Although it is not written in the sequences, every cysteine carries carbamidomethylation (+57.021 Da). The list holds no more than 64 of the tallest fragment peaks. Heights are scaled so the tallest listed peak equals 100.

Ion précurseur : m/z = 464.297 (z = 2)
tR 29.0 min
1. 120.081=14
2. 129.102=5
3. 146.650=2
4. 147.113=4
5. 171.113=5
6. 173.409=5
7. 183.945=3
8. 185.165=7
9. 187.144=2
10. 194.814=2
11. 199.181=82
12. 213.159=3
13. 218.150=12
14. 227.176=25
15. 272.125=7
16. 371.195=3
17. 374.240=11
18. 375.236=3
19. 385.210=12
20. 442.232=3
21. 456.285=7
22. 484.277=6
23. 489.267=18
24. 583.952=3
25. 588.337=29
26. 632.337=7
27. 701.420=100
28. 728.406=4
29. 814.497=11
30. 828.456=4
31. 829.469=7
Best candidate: LILVN[+0.9840]GVAK
Chance of being right: 0.99
Modifications: deamidation on N5 | Taxon: Ferrimicrobium acidiphilum | Neutral mass: 926.579 Da | Residues whose order the peaks leave open: G6-V7
Identified fragments: y1-H2O at 129.102, y1 at 147.113, internal VA at 171.113, internal LV-CO at 185.165, a2 at 199.181, internal LV at 213.159, y2 at 218.150, b2 at 227.176, internal VN[+0.9840]G at 272.125, internal VN[+0.9840]GV at 371.195, y4 at 374.240, internal LVN[+0.9840]G at 385.210, y5 at 489.267, y6 at 588.337, y7 at 701.420, y8 at 814.497

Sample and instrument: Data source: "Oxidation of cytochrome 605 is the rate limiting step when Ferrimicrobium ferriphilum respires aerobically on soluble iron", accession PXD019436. The sample was obtained from Ferrimicrobium acidiphilum DSM 19497. Protease: trypsin. The peptide ions were fragmented by HCD; the mass spectrometer was Orbitrap Fusion.